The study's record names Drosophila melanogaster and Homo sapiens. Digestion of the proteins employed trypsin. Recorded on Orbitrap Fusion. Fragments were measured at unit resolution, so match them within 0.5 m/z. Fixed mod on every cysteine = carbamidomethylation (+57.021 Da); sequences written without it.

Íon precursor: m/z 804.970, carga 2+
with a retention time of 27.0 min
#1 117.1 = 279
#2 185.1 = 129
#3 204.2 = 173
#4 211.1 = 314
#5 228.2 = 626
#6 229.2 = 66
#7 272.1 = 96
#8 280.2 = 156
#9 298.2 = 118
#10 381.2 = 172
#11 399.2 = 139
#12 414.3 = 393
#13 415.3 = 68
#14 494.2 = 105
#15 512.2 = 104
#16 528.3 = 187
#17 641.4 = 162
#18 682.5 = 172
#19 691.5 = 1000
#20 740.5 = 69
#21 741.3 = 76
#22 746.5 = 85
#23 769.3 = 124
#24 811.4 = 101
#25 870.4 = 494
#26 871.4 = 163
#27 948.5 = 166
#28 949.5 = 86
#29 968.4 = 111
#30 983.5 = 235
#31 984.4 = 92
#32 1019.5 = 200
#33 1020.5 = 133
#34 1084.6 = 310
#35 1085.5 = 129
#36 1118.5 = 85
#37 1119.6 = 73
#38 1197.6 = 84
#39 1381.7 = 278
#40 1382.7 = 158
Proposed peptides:
- VQPSLTITQLNPIGK (0.99)
Mods: none; Formula: C72H125N19O22; Monoisotopic mass: 1607.9247 Da; Neutral mass: 1607.925 Da; Order taken from the database: V1-Q2, P3-S4, P12-I13, G14-K15
Fragment assignments:
#1 117.1 = 279 <?>
#2 185.1 = 129 <?>
#3 204.2 = 173 <y2>
#4 211.1 = 314 <b2-NH3>
#5 228.2 = 626 <b2>
#6 229.2 = 66 <?>
#7 272.1 = 96 <?>
#8 280.2 = 156 <?>
#9 298.2 = 118 <?>
#10 381.2 = 172 <?>
#11 399.2 = 139 <?>
#12 414.3 = 393 <y4>
#13 415.3 = 68 <y4+i>
#14 494.2 = 105 <?>
#15 512.2 = 104 <?>
#16 528.3 = 187 <y5>
#17 641.4 = 162 <y6>
#18 682.5 = 172 <y13-H2O²⁺>
#19 691.5 = 1000 <y13²⁺>
#20 740.5 = 69 <?>
#21 741.3 = 76 <?>
#22 746.5 = 85 <y14-H2O²⁺>
#23 769.3 = 124 <y7>
#24 811.4 = 101 <?>
#25 870.4 = 494 <y8>
#26 871.4 = 163 <y8+i>
#27 948.5 = 166 <?>
#28 949.5 = 86 <?>
#29 968.4 = 111 <b9>
#30 983.5 = 235 <y9>
#31 984.4 = 92 <y9+i>
#32 1019.5 = 200 <?>
#33 1020.5 = 133 <?>
#34 1084.6 = 310 <y10>
#35 1085.5 = 129 <y10+i>
#36 1118.5 = 85 <?>
#37 1119.6 = 73 <?>
#38 1197.6 = 84 <y11>
#39 1381.7 = 278 <y13>
#40 1382.7 = 158 <y13+i>